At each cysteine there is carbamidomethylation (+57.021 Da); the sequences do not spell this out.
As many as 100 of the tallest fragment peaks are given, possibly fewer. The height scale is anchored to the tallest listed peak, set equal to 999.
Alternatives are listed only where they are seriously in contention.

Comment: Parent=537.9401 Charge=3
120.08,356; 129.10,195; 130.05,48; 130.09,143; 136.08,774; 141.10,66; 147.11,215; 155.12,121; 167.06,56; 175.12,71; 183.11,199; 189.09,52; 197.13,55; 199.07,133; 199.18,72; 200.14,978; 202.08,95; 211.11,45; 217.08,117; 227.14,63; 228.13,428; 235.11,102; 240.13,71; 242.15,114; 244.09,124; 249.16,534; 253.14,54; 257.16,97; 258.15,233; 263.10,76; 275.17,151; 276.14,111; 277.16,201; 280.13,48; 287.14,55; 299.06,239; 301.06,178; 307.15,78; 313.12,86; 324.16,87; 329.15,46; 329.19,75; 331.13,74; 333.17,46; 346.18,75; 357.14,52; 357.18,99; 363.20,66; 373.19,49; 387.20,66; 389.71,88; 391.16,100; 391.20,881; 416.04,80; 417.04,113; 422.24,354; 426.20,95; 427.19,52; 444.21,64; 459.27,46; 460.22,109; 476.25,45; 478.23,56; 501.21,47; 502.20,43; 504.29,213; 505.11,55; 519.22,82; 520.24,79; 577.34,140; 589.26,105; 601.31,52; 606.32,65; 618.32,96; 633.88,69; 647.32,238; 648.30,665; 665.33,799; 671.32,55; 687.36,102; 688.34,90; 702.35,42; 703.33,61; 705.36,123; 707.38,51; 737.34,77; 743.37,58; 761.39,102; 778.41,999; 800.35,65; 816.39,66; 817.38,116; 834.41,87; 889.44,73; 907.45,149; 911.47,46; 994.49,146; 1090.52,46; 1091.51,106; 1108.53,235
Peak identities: [(147.11, "y1+"), (275.17, "y2+"), (422.24, "y3+"), (665.33, "y5+"), (333.17, "y5++"), (778.41, "y6+"), (389.71, "y6++"), (907.45, "y7+"), (994.49, "y8+"), (1108.53, "y9+"), (228.13, "b2+"), (391.20, "b3+"), (504.29, "b4+"), (618.32, "b5+"), (705.36, "b6+"), (834.41, "b7+"), (129.10, "y1-H2O+"), (130.09, "y1-NH3+"), (257.16, "y2-H2O+"), (258.15, "y2-NH3+"), (520.24, "y4-NH3+"), (647.32, "y5-H2O+"), (648.30, "y5-NH3+"), (324.16, "y5-H2O++"), (761.39, "y6-NH3+"), (889.44, "y7-H2O+"), (1090.52, "y9-H2O+"), (1091.51, "y9-NH3+"), (211.11, "b2-NH3+"), (373.19, "b3-H2O+"), (601.31, "b5-NH3+"), (816.39, "b7-H2O+"), (817.38, "b7-NH3+"), (200.14, "a2+"), (363.20, "a3+"), (189.09, "int SE-CO"), (199.07, "int SE-H2O"), (202.08, "int NS"), (217.08, "int SE"), (235.11, "int DF-CO"), (242.15, "int LQ"), (244.09, "int QD"), (249.16, "int LY-CO"), (263.10, "int DF"), (276.14, "int FQ"), (277.16, "int LY"), (313.12, "int NSE-H2O"), (331.13, "int NSE"), (391.16, "int QDF"), (444.21, "int INSE"), (478.23, "int YINS"), (120.08, "F immonium"), (136.08, "Y immonium")]
Proposed peptide: NLYINSELQDFQK
Assignment confidence: 0.99
Modifications: none
Monoisotopic mass: 1610.7940 Da
Error: +2.7 ppm
Matched intensity: 76%
Cleavages seen: 10 of 12
Precursor neutral mass: 1610.798 Da
Stretches of unproven order: N1-L2, Q9-D10

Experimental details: This sample is of Homo sapiens origin. For digestion, trypsin was used. The data were collected using HCD fragmentation.